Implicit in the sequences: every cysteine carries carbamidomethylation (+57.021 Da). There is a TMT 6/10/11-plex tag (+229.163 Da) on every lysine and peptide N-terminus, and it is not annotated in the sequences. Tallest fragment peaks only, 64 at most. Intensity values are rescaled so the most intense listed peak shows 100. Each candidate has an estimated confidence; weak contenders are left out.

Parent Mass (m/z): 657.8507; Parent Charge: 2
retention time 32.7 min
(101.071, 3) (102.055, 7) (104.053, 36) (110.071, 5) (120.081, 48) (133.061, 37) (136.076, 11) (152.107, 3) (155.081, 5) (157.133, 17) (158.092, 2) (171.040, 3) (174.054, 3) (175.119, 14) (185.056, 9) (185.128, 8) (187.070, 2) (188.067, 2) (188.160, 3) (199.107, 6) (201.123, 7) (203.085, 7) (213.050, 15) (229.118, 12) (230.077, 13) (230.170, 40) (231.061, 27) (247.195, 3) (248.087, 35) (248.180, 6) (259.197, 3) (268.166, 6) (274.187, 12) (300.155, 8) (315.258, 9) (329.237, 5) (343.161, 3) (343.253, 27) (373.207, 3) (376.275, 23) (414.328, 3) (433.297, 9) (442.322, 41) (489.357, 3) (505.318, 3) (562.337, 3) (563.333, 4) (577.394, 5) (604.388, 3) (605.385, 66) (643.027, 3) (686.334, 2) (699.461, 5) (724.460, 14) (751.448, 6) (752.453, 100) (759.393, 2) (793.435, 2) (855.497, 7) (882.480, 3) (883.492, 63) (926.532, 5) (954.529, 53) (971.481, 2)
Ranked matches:
* LVYFMAIDN 0.99
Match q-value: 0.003
Precursor neutral mass: 1313.687 Da
Termini: one end was not made by the enzyme
Residues the ladder does not order: none
Fragment annotation:
m/z 133.061: y1
m/z 248.087: y2
m/z 343.253: b1
m/z 442.322: b2
m/z 605.385: b3
m/z 752.453: b4
m/z 883.492: b5
m/z 954.529: b6
m/z 230.077: y2-H2O
m/z 231.061: y2-NH3
m/z 343.161: y3-H2O
m/z 315.258: a1
m/z 414.328: a2
m/z 577.394: a3
m/z 724.460: a4
m/z 855.497: a5
m/z 926.532: a6
m/z 157.133: internal-AI-CO
m/z 185.128: internal-AI
m/z 201.123: internal-ID-CO
m/z 203.085: internal-MA
m/z 229.118: internal-ID
m/z 300.155: internal-AID
m/z 104.053: imm M
m/z 120.081: imm F
m/z 136.076: imm Y
m/z 230.170: intact tag

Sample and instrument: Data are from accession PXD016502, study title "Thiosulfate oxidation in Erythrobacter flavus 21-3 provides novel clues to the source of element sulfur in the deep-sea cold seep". The biological material was derived from Qipengyuania flava. Sample conditions: strain: 21-3; genome: CP032228; material: cells; genotype: wild type; medium: 2216E marine broth in artificial seawater. The peptides come from proteins digested with trypsin. The peptide ions were fragmented by HCD; the mass spectrometer was Q Exactive Plus.